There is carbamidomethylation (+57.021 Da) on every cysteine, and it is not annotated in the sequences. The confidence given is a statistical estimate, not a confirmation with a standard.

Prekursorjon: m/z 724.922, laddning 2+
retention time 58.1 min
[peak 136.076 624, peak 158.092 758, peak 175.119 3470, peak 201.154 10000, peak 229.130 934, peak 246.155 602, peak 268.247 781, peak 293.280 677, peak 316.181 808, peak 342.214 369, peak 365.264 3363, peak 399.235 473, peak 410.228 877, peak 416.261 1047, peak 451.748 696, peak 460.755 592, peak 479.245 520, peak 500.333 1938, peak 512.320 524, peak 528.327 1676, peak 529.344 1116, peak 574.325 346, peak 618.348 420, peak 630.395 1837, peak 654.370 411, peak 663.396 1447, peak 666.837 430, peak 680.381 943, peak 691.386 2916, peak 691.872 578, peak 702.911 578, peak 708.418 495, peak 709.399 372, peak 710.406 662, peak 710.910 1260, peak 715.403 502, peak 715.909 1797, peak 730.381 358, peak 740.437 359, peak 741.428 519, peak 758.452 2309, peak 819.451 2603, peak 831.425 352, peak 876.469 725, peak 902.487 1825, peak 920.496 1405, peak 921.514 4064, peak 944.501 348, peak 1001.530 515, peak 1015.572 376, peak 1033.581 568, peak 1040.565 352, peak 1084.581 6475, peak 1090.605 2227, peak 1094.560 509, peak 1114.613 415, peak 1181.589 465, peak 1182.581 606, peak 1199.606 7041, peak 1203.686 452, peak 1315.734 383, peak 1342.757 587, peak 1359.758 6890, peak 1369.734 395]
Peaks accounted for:
y1 +R: 175.119
y2 +A: 246.155
y4 +GL: 416.261
y5 +L: 529.344
y6 +T: 630.395
y7 +Q: 758.452
y8 +Y: 921.514
y9 +Y: 1084.581
y10 +D: 1199.606
y11 +K(me2+4): 1359.758
y11++: 680.381
b3 +(me2+4)-GK(me2+4)D: 365.264
b4 +Y: 528.327
b5 +Y: 691.386
b6 +Q: 819.451
b6++: 410.228
b7 +T: 920.496
b7++: 460.755
b8 +L: 1033.581
b9 +G: 1090.605
b10 +L: 1203.686
y1-NH3: 158.092
y2-NH3: 229.130
y3-NH3: 342.214
y4-NH3: 399.235
y5-NH3: 512.320
y7-H2O: 740.437
y7-NH3: 741.428
y10-H2O: 1181.589
y10-NH3: 1182.581
b7-H2O: 902.487
b7-H2O++: 451.748
b8-H2O: 1015.572
a4: 500.333
a5: 663.396
parent-H2O++: 715.909
immonium Y: 136.076
Putative peptide: (me2+4)-GK(me2+4)DYYQTLGLAR, probability 0.90
PTMs: a deuterated dimethyl label on the N-terminus and a deuterated dimethyl label on K2
Matched intensity: 74%
Protein: DnaJ homolog subfamily B member 1 (Dnajb1, Q9QYJ3)
Residues: 2-13
Residues the ladder does not order: none

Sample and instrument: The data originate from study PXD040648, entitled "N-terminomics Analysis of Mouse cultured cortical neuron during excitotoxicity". In terms of species, the sample is from Mus musculus. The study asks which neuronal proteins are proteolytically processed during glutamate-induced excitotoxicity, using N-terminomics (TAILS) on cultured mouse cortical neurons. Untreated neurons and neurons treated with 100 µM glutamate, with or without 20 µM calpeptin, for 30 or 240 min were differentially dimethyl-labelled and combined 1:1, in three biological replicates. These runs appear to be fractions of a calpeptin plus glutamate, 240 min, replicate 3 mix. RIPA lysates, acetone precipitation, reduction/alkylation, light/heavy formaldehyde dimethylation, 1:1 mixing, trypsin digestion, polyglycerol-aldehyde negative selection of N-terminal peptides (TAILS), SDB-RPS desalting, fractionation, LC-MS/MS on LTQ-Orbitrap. Sample conditions: strain: C57BL/6; material: primary cortical neurons (embryonic, 7 days in vitro); medium: neurobasal medium with B27; extract: N-terminal peptide enrichment (TAILS); fraction: fraction 2. Digest: trypsin. Spectra were recorded on LTQ Orbitrap using HCD fragmentation.